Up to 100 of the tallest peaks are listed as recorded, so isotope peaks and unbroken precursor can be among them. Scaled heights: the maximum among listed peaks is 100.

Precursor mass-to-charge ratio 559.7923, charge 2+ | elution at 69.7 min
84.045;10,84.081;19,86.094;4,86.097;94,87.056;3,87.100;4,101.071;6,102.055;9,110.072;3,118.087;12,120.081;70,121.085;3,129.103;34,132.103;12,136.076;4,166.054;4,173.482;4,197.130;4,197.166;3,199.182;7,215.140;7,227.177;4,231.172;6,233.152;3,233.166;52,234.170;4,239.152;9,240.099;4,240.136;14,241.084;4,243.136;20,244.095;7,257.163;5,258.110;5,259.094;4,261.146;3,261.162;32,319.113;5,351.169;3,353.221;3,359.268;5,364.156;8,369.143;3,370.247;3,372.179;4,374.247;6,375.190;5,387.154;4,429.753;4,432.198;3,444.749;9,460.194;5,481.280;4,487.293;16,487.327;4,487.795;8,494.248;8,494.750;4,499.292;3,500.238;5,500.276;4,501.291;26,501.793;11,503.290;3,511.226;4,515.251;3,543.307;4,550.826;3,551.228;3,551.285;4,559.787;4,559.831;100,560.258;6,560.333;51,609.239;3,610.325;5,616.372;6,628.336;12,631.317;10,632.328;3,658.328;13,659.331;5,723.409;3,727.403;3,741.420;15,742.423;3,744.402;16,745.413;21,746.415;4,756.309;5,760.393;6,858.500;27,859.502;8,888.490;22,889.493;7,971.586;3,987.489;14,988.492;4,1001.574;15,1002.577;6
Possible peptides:
#1 KLEEMINEL (confidence 0.99)
Mods: none | Elemental formula: C48H83N11O17S | Error: +1.0 ppm | Intensity explained: 23% | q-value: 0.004 | Protein: Transmembrane emp24 domain-containing protein 2 (TMED2, Q15363) | Organism: Homo sapiens
Labelled peaks: y1 (132.103); y2 (261.146); y3 (375.190); b4 (500.276); b5 (631.317); b6 (744.402); b8 (987.489); b8++ (494.248); y2-H2O (243.136); b3-H2O (353.221); p-NH3++ (551.285); int LEE (372.179); immonium E-H2O (84.045); immonium K-NH3 (84.081); immonium L/I (86.097); immonium N (87.056); immonium E (102.055); immonium L/I M+1 (87.100); b8++ M+1 (494.750); b8 M+1 (988.492)
Apparently also in the isolation window: FLIEEQKIV [z=2] - y1 (118.087); y2 (231.172); b2 (261.162); y3 (359.268); b3 (374.247); y4 (487.327); b4 (503.290); y5 (616.372); y6 (745.413); b6 (760.393); y7 (858.500); b7 (888.490); y8 (971.586); b8 (1001.574)

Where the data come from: Source organism: Homo sapiens. Recorded for this sample: run type: fraction series; strain: SK-N-MC expressing HLA-A*02:01; material: cells; health: Ewing sarcoma; treatment: interferon gamma; dose: 100 IU/mL; time: 24 h; extract: HLA class I peptides (bb7.2 immunoprecipitation); fraction: 1. A protease was not used on the sample before the peptides were measured. The peptide ions were fragmented by HCD; the mass spectrometer was Orbitrap Fusion.